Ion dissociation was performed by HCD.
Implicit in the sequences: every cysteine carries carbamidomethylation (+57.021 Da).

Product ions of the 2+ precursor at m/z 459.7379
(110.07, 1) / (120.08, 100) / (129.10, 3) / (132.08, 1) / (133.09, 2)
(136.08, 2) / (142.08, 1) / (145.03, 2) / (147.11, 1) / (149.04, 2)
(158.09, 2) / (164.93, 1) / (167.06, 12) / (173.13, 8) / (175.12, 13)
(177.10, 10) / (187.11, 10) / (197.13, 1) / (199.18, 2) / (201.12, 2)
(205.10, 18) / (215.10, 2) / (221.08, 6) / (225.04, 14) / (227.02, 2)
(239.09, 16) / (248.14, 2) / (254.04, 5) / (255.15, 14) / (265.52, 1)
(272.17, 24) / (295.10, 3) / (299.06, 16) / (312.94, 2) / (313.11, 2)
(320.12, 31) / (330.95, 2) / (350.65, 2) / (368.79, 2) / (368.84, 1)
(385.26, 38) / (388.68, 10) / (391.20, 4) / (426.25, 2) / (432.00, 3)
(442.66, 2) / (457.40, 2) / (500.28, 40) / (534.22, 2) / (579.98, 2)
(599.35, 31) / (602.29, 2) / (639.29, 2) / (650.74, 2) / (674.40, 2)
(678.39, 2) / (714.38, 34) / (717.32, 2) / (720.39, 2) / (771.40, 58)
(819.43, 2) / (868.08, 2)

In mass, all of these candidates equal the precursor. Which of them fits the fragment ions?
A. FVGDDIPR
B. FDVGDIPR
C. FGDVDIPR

C: FGDVDIPR.

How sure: firm
Peak assignments: 120.08 is imm. F | 771.40 is y7+ | 500.28 is y4+ | 385.26 is y3+ | 714.38 is y6+ | 320.12 is b3+ | 599.35 is y5+ | 272.17 is y2+ | 205.10 is b2+ | 255.15 is y2-NH3+ | 175.12 is y1+ | 187.11 is internal-DV-CO | 177.10 is a2+ | 534.22 is b5+ | 215.10 is internal-DV | 158.09 is y1-NH3+